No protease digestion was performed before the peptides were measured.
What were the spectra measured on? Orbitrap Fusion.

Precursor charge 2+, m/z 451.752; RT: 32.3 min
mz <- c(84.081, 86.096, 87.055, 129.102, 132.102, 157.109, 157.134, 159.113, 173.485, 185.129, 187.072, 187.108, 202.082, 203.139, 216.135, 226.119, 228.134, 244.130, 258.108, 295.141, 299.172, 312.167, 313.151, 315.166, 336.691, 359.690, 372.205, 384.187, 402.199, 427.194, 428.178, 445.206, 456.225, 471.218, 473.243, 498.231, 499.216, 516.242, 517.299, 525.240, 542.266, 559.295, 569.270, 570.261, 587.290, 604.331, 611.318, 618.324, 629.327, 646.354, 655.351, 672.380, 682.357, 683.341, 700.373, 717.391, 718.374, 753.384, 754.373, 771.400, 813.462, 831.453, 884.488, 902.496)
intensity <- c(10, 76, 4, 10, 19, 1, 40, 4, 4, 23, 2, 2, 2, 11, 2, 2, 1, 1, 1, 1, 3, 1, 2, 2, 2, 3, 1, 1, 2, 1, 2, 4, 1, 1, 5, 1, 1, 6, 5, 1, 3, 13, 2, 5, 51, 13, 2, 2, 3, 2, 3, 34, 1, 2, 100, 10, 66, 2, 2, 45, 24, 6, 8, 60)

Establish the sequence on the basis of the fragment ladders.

Converting the precursor at m/z 451.752 (2+) to neutral mass gives 901.489 Da.

Reading the y ions from the C-terminus, with water plus a proton (19.018) as the start:
y1 132.102: +113.084 = L/I
y2 203.139: +71.037 = A
y 517.299: +314.160 = a gap that fits K + W (order open)
y 604.331: +87.032 = S
y 718.374: +114.043 = N
y 831.453: +113.079 = L/I
The gap from the last y ion to the whole peptide (MH+) is 71.04, which corresponds to A

b ladder, starting at 1.007 for a proton, read from the N-terminus:
b2 185.129: +184.122 = a gap that fits A + L/I (order open)
b3 299.172: +114.043 = N
b 629.327: +330.155 = unidentified residues
b 771.400: +142.073 = a gap consistent with A + A
MH+ less water exceeds the last b ion by 113.09, corresponding to L/I

Given the precursor mass, the b ion at 629.327 and the y ion at 517.299 break bonds that are 243.12 apart: a gap that fits D + K, or R + S (order open)
Given the precursor mass, the b ion at 629.327 and the y ion at 203.139 break bonds that are 71.04 apart: A

Reading, N- to C-terminus: ALNS[243.12]AAL (unresolved stretches are given as masses). L stands for leucine or isoleucine, which have the same mass.

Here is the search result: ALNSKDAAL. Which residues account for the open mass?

- KD: calculated 243.122, observed 243.12
Calculated mass 901.487 Da; observed 901.489 Da.

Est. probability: 0.99
Peak assignments:
84.081: imm. K-NH3
86.096: imm. L/I
87.055: imm. N
132.102: y1
157.134: a2
185.129: b2
187.072: int. DA
202.082: int. NS
203.139: y2
216.135: int. SK
228.134: int. LN
244.130: int. KD
258.108: int. DAA
299.172: b3
315.166: b6²⁺
359.690: y7²⁺
402.199: int. SKDA
445.206: int. NSKD
517.299: y5
604.331: y6
611.318: b6-H2O
629.327: b6
682.357: b7-H2O
683.341: b7-NH3
718.374: y7
753.384: b8-H2O
754.373: b8-NH3
771.400: b8
831.453: y8
902.496: prec